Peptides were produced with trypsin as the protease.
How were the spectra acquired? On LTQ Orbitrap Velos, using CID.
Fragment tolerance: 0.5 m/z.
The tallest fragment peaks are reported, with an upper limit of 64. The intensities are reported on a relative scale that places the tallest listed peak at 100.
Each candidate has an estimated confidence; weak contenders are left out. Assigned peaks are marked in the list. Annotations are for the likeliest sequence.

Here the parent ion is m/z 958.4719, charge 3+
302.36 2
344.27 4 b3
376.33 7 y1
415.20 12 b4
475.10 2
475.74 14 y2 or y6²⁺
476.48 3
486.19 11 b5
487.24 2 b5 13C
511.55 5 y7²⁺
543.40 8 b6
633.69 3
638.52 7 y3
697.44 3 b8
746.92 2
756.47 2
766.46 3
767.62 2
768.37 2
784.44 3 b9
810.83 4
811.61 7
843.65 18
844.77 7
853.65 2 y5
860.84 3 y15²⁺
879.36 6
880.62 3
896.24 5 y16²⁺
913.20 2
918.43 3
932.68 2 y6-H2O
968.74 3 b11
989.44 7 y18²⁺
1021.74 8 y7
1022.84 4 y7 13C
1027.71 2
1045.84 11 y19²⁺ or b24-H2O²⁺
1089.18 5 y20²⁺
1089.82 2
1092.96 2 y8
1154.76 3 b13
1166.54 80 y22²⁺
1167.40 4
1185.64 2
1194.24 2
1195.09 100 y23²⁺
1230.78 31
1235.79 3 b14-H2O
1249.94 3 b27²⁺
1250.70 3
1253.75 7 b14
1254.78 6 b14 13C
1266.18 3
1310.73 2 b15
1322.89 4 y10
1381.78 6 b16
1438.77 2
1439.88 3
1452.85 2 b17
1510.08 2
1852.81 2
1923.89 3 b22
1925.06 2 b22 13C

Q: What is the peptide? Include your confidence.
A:
#1 [Acetyl]-ADDAAGPGSLADAVGAAVDDAAPSQYVK[TMT6plex], 0.99